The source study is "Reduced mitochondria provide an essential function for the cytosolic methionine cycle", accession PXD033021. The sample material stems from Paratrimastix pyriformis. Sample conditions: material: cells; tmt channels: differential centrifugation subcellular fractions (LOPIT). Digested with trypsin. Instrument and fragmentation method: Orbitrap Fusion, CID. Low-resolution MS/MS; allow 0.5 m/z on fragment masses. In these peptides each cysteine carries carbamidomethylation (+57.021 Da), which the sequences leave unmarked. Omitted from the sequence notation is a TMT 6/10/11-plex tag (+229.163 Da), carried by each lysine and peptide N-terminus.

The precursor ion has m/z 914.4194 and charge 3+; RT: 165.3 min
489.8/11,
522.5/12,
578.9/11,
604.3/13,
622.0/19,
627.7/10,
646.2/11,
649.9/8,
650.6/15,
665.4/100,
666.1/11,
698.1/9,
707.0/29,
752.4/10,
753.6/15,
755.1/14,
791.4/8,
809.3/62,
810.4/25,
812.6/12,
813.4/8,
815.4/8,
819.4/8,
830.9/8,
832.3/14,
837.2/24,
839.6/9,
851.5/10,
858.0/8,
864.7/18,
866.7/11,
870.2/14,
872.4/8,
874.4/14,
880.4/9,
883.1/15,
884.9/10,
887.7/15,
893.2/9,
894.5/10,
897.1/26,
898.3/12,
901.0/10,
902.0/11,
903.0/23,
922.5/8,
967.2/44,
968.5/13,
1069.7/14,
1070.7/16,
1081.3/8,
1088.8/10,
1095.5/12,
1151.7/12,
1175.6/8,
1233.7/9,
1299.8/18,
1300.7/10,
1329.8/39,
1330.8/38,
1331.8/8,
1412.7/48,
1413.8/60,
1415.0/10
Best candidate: GPDFSFSN(deam)CGLPYFIGGEFEDR, probability 55%
Observed mass: 2740.236 Da
Identified fragments:
489.8/11 ?,
522.5/12 ?,
578.9/11 ?,
604.3/13 ?,
622.0/19 ?,
627.7/10 ?,
646.2/11 ?,
649.9/8 ?,
650.6/15 ?,
665.4/100 y11++,
666.1/11 ?,
698.1/9 b11-H2O++,
707.0/29 b11++,
752.4/10 y6,
753.6/15 ?,
755.1/14 ?,
791.4/8 y7-H2O,
809.3/62 y7,
810.4/25 y7 isotope,
812.6/12 ?,
813.4/8 ?,
815.4/8 ?,
819.4/8 ?,
830.9/8 y14++,
832.3/14 ?,
837.2/24 b13++,
839.6/9 ?,
851.5/10 ?,
858.0/8 ?,
864.7/18 ?,
866.7/11 ?,
870.2/14 ?,
872.4/8 ?,
874.4/14 ?,
880.4/9 b6,
883.1/15 ?,
884.9/10 ?,
887.7/15 ?,
893.2/9 ?,
894.5/10 ?,
897.1/26 ?,
898.3/12 ?,
901.0/10 ?,
902.0/11 ?,
903.0/23 ?,
922.5/8 y8,
967.2/44 b15++,
968.5/13 ?,
1069.7/14 y9,
1070.7/16 ?,
1081.3/8 ?,
1088.8/10 b18++,
1095.5/12 ?,
1151.7/12 ?,
1175.6/8 ?,
1233.7/9 ?,
1299.8/18 b10,
1300.7/10 b10 isotope,
1329.8/39 y11,
1330.8/38 y11 isotope,
1331.8/8 ?,
1412.7/48 b11,
1413.8/60 ?,
1415.0/10 ?